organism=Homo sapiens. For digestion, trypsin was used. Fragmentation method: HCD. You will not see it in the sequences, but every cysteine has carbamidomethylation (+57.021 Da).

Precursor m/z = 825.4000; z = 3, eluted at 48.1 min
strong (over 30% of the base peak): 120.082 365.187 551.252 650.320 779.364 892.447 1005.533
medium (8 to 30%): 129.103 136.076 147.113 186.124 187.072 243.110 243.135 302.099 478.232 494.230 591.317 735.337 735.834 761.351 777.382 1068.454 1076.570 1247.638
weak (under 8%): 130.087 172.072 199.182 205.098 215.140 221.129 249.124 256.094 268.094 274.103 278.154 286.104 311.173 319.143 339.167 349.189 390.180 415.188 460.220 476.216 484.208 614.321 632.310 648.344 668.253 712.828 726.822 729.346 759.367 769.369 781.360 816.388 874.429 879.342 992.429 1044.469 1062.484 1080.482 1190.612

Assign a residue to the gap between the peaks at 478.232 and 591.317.
The match is leucine or isoleucine (L/I): gap 113.085, residue mass 113.084.

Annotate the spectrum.
120.08 is imm(F); 129.10 is y1-H2O; 130.09 is y1-NH3; 136.08 is imm(Y); 147.11 is y1; 172.07 is internal GN; 186.12 is internal GK; 187.07 is internal GE; 205.10 is internal FG; 215.14 is internal EL-CO; 221.13 is internal TF-CO; 243.11 is internal GNA; 243.14 is internal EL; 249.12 is internal TF; 256.09 is internal GES-H2O; 274.10 is internal GES; 278.15 is y2; 302.10 is internal GED; 319.14 is internal FGN; 349.19 is b3; 365.19 is y3; 390.18 is internal FGNA; 460.22 is b4-H2O; 476.22 is y4-H2O; 478.23 is b4; 494.23 is y4; 551.25 is y5; 591.32 is b5; 632.31 is y6-H2O; 648.34 is b6; 650.32 is y6; 726.82 is b14-NH3++; 735.34 is b14++; 735.83 is b14++ iso1; 759.37 is b7-H2O; 761.35 is y7-H2O; 777.38 is b7; 779.36 is y7; 874.43 is y8-H2O; 892.45 is y8; 1005.53 is y9; 1062.48 is b10-H2O; 1076.57 is y10; 1080.48 is b10; 1190.61 is y11; 1247.64 is y12

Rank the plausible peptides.
1. YGKELGEDSTFGNALIEVGESMK (confidence 0.99)

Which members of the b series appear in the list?
b3, b4, b5, b6, b7, b10 and b14.

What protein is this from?
Endophilin-A3 (SH3GL3, Q99963), residues 100 to 122.